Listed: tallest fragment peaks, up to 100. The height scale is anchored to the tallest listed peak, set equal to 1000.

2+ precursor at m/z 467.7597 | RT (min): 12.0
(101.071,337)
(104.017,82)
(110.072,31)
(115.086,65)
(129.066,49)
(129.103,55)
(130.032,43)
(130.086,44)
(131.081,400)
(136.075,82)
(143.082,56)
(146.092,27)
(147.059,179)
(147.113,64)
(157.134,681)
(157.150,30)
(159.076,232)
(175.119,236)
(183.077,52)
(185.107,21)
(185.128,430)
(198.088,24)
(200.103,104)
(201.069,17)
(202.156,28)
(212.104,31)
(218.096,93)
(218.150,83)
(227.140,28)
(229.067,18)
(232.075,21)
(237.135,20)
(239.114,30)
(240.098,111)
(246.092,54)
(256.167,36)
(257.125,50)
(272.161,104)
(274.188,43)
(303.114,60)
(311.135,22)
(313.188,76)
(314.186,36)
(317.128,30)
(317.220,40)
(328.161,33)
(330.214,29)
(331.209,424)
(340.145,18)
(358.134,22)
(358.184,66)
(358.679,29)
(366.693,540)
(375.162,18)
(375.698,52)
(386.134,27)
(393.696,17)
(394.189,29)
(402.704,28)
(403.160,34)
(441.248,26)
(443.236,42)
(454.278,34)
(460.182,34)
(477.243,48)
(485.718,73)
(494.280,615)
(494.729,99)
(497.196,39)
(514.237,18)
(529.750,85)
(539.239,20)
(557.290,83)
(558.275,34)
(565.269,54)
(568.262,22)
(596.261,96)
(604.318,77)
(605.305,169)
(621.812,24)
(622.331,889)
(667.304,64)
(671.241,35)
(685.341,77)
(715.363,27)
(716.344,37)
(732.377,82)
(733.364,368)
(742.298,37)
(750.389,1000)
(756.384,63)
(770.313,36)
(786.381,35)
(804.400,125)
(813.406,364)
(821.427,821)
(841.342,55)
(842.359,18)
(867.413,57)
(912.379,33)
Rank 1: LAQQYGVR (prob. 99%)
Modifications: none; Precursor error: +1.7 ppm; Share of listed intensity explained: 52%; Bond coverage: 7 of 7; Taxon: Akkermansia muciniphila; Observed mass: 933.505 Da
Interpreted peaks:
* 750.389 = y6+
* 622.331 = y5+
* 821.427 = y7+
* 157.134 = a2+
* 185.128 = b2+
* 331.209 = y3+
* 733.364 = y6-NH3+
* 101.071 = immonium Q
* 175.119 = y1+
* 605.305 = y5-NH3+
* 804.400 = y7-NH3+
* 200.103 = int. AQ
* 136.075 = immonium Y
* 313.188 = b3+
* 375.698 = y6++
* 257.125 = int. QQ
* 477.243 = y4-NH3+
* 274.188 = y2+
* 314.186 = y3-NH3+
* 328.161 = int. AQQ
* 402.704 = y7-NH3++
* 441.248 = b4+

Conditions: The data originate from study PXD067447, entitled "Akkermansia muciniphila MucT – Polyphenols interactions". Sample: Akkermansia muciniphila ATCC BAA-835. The digesting enzyme was trypsin. Tandem mass spectra were obtained on Orbitrap Exploris 480 by means of HCD fragmentation.